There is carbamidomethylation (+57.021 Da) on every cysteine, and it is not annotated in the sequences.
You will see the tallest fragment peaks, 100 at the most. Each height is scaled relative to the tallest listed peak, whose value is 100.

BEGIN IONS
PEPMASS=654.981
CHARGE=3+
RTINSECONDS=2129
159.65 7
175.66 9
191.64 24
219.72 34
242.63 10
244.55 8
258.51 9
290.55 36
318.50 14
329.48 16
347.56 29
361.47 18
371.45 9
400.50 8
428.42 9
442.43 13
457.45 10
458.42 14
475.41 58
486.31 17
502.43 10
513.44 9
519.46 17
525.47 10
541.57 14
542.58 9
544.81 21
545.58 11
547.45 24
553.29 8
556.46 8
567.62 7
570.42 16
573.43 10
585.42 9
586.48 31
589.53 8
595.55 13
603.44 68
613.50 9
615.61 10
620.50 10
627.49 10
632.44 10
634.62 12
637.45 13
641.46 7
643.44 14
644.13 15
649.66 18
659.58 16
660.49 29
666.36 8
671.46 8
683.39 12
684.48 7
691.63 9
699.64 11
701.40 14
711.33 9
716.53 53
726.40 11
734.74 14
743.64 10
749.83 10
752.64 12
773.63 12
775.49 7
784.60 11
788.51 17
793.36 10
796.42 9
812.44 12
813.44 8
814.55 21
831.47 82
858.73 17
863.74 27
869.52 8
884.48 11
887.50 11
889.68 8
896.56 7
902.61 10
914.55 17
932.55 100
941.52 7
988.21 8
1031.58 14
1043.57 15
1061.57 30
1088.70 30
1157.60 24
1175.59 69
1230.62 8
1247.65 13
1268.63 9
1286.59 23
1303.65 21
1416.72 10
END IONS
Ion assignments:
| m/z | ion |
|---|---|
| 475.41 | y(4) |
| 603.44 | y(5) +Q |
| 716.53 | y(6) +L |
| 831.47 | y(7) +D |
| 932.55 | y(8) +T |
| 1061.57 | y(9) +E |
| 1175.59 | y(10) +N |
| 1303.65 | y(11) +Q |
| 1416.72 | y(12) +L |
| 361.47 | b(4) |
| 547.45 | b(5) +W |
| 660.49 | b(6) +L |
| 788.51 | b(7) +Q |
| 902.61 | b(8) +N |
| 1031.58 | b(9) +E |
| 1247.65 | b(11) +TD |
| 585.42 | y(5)-H2O |
| 586.48 | y(5)-NH3 |
| 814.55 | y(7)-NH3 |
| 1230.62 | b(11)-NH3 |
| 615.61 | b(11)-H2O++ |
| 290.55 | y(2) or b(3) |
Peptide: AFAAWLQNETDLQQGDR
Confidence: confident, 99%
Modified residues: none
Chemical formula: C85H127N25O29
Calculated monoisotopic mass: 1961.9232 Da
Bond coverage: 10 of 16
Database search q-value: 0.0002

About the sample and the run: Conditions of this sample: run type: fraction series; organism: Candidatus Nanohaloarchaeum antarcticus with Halorubrum lacusprofundi (enrichment co-culture); material: cells (whole cell protein extract); extract: SDS-PAGE gel slice, in-gel trypsin digest; fraction: gel slice 52-95 kDa. Protease for the digest: trypsin. The instrument was Orbitrap Fusion Lumos. The fragment scans are low resolution (about ±0.5 m/z).